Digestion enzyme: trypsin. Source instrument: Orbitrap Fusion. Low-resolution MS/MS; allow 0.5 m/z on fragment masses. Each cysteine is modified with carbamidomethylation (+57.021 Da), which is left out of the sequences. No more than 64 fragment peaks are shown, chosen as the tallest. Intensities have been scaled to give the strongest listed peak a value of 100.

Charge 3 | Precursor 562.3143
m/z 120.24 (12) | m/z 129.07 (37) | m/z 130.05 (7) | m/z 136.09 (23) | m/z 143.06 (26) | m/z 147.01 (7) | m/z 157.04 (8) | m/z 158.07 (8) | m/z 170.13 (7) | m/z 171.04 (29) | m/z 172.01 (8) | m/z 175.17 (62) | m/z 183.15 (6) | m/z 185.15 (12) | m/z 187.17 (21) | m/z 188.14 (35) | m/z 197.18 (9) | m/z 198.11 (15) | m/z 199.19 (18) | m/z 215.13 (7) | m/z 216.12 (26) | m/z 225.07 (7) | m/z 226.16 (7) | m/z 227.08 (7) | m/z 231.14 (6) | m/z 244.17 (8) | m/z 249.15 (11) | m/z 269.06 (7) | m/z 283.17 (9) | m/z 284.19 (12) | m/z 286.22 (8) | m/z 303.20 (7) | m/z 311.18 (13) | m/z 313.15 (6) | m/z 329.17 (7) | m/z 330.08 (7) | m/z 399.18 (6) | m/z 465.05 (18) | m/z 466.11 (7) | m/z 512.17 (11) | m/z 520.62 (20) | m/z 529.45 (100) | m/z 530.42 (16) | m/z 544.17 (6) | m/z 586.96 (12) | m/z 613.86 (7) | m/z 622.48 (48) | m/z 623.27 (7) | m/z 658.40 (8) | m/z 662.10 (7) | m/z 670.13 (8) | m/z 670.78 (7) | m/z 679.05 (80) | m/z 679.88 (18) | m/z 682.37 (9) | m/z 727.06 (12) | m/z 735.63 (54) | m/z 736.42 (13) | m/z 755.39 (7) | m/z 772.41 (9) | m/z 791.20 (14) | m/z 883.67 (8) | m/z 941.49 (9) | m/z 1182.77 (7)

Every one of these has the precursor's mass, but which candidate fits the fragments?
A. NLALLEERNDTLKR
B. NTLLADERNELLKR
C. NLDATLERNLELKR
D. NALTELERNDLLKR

Candidate B. Matched fragment ions of the b and y series: 2 for A, 13 for B, 7 for C and 3 for D.

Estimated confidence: near certain, 99%
Matched peaks:
m/z 529.45: y4
m/z 679.05: y11²⁺
m/z 175.17: y1
m/z 735.63: y12²⁺
m/z 622.48: y10²⁺
m/z 188.14: a2
m/z 216.12: b2
m/z 199.19: b2-NH3
m/z 465.05: y7²⁺
m/z 530.42: y4 13C
m/z 198.11: b2-H2O
m/z 311.18: b3-H2O
m/z 586.96: y9²⁺
m/z 772.41: y6
m/z 286.22: y2-NH3
m/z 670.13: y11-H2O²⁺
m/z 158.07: y1-NH3
m/z 658.40: y5
m/z 755.39: y6-NH3
m/z 303.20: y2
m/z 329.17: b3